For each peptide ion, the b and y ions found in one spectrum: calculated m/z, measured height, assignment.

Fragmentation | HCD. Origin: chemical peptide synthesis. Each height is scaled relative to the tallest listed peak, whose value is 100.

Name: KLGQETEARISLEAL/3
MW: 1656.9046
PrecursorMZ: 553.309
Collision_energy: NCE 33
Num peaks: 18
132.102 100 y1
203.139 43 y2
242.186 9 b2
299.208 2 b3
329.182 2 b6++
427.266 1 b4
507.272 7 b9++
556.309 3 b5
563.814 3 b10++
607.330 23 b11++
657.357 2 b6
663.872 28 b12++
728.394 91 b13++
763.912 38 b14++
765.412 4 y14++
786.399 2 b7
857.436 1 b8
1013.537 1 b9

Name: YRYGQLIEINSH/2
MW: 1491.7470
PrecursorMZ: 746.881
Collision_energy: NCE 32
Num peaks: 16
156.077 100 y1
243.109 48 y2
320.172 5 b2
357.152 20 y3
470.236 9 y4
512.267 3 b8++
599.278 11 y5
668.315 8 b5
669.346 3 b11++
712.362 5 y6
781.399 24 b6
894.483 22 b7
1023.526 61 b8
1136.610 18 b9
1250.653 23 b10
1337.685 12 b11

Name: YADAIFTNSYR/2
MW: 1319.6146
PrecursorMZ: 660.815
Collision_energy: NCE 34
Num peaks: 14
175.119 9 y1
235.108 23 b2
338.182 3 y2
350.135 55 b3
421.172 21 b4
425.214 4 y3
534.256 2 b5
539.257 10 y4
640.305 30 y5
787.373 100 y6
900.457 36 y7
971.495 23 y8
1086.521 39 y9
1157.559 11 y10

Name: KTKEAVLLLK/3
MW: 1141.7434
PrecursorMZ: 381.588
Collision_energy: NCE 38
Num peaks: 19
147.113 100 y1
187.144 1 y3++
230.150 26 b2
243.686 1 y4++
244.147 1 b4++
260.197 87 y2
279.666 1 b5++
358.245 4 b3
373.281 33 y3
385.742 1 b7++
457.308 1 y8++
486.365 21 y4
487.287 2 b4
558.325 7 b5
585.433 2 y5
657.393 6 b6
770.477 4 b7
785.513 2 y7
883.561 1 b8

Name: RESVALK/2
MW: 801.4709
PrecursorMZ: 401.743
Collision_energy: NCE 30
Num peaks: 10
147.113 57 y1
260.197 14 y2
272.148 2 b5++
286.151 2 b2
331.234 4 y3
373.183 4 b3
472.251 27 b4
517.334 1 y5
543.289 100 b5
656.373 45 b6

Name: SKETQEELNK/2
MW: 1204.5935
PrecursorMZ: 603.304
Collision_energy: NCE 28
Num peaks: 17
147.113 17 y1
216.134 55 b2
261.156 20 y2
345.177 23 b3
374.240 16 y3
446.225 7 b4
503.282 13 y4
559.788 22 y9++
574.283 3 b5
632.325 14 y5
703.326 4 b6
760.384 13 y6
832.368 11 b7
861.431 49 y7
945.452 16 b8
990.474 100 y8
1059.495 10 b9

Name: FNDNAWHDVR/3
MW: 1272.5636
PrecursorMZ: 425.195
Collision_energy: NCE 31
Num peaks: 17
175.119 13 y1
262.119 4 b2
263.640 15 y4++
274.187 100 y2
356.680 10 y5++
377.146 1 b3
389.214 20 y3
392.198 6 y6++
449.220 5 y7++
506.733 7 y8++
526.273 48 y4
562.226 1 b5
563.755 5 y9++
712.353 28 y5
783.390 11 y6
897.433 5 y7
1012.460 1 y8

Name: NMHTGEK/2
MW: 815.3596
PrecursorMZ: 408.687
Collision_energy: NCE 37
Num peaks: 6
147.113 100 y1
286.145 21 y5++
333.177 44 y3
383.150 9 b3
434.225 80 y4
571.283 46 y5

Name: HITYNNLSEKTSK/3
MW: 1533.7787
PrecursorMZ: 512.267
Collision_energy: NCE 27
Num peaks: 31
147.113 5 y1
232.147 3 y4++
234.145 4 y2
251.150 29 b2
296.669 1 y5++
315.156 7 b5++
335.193 9 y3
340.185 10 y6++
352.198 11 b3
372.177 21 b6++
396.727 6 y7++
428.719 5 b7++
453.748 5 y8++
463.287 6 y4
472.235 3 b8++
510.770 5 y9++
515.261 13 b4
592.330 17 y5
629.304 30 b5
642.825 44 y11++
651.328 2 b11++
679.362 100 y6
694.844 3 b12++
699.367 16 y12++
743.347 67 b6
792.446 13 y7
856.431 4 b7
906.489 4 y8
943.463 1 b8
1020.532 2 y9
1072.506 2 b9

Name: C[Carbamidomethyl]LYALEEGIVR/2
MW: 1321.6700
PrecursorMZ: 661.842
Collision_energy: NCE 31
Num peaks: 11
175.119 25 y1
274.122 40 b2
437.185 30 b3
444.293 17 y4
508.222 5 b4
573.336 35 y5
702.378 27 y6
815.462 45 y7
886.499 52 y8
1049.563 100 y9
1162.647 3 y10

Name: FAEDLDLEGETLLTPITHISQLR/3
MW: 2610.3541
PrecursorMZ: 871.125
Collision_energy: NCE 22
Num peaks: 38
175.119 3 y1
219.113 60 b2
288.203 2 y2
348.155 28 b3
416.262 1 y3
427.746 1 y7++
463.182 28 b4
503.294 4 y4
532.814 27 y9++
576.266 32 b5
583.338 23 y10++
616.378 2 y5
639.880 13 y11++
691.293 26 b6
696.422 7 y12++
746.946 15 y13++
753.437 3 y6
804.377 18 b7
811.467 12 y14++
839.978 100 y15++
854.484 4 y7
904.499 75 y16++
933.420 20 b8
961.041 43 y17++
990.441 3 b9
1018.555 88 y18++
1064.621 16 y9
1075.097 27 y19++
1119.484 3 b10
1132.610 37 y20++
1165.669 7 y10
1197.132 37 y21++
1220.532 2 b11
1232.650 6 y22++
1278.753 2 y11
1333.616 2 b12
1446.700 2 b13
1547.748 2 b14

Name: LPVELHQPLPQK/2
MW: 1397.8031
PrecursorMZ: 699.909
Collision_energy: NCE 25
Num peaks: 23
147.113 9 y1
211.144 10 b2
275.171 2 y2
310.213 4 b3
372.224 70 y3
439.255 16 b4
514.300 4 b9++
545.306 3 y9++
552.339 12 b5
582.361 27 y5
594.840 18 y10++
626.856 8 b11++
643.367 100 y11++
689.398 17 b6
710.420 8 y6
817.457 28 b7
847.478 33 y7
914.509 8 b8
960.562 18 y8
1027.594 61 b9
1089.605 20 y9
1188.674 18 y10
1252.705 8 b11

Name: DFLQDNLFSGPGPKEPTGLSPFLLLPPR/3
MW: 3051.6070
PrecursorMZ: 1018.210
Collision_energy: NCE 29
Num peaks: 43
175.119 6 y1
263.103 100 b2
272.172 3 y2
369.224 90 y3
376.187 34 b3
476.803 15 y8++
482.309 23 y4
504.245 8 b4
520.319 4 y9++
595.393 17 y5
619.272 7 b5
704.422 13 y13++
708.477 10 y6
733.315 6 b6
768.943 1 y14++
823.396 1 b15++
846.399 15 b7
855.545 5 y7
881.517 7 y16++
910.027 1 y17++
922.447 1 b17++
952.598 48 y8
958.554 16 y18++
987.065 26 y19++
993.468 4 b8
1007.499 2 b19++
1030.581 33 y20++
1039.630 26 y9
1051.016 2 b20++
1080.500 1 b9
1104.115 41 y21++
1152.714 4 y10
1160.657 11 y22++
1209.735 11 y11
1217.678 18 y23++
1275.192 43 y24++
1286.160 1 b24++
1310.783 3 y12
1339.221 29 y25++
1395.763 9 y26++
1407.836 22 y13
1536.878 3 y14
1645.786 4 b15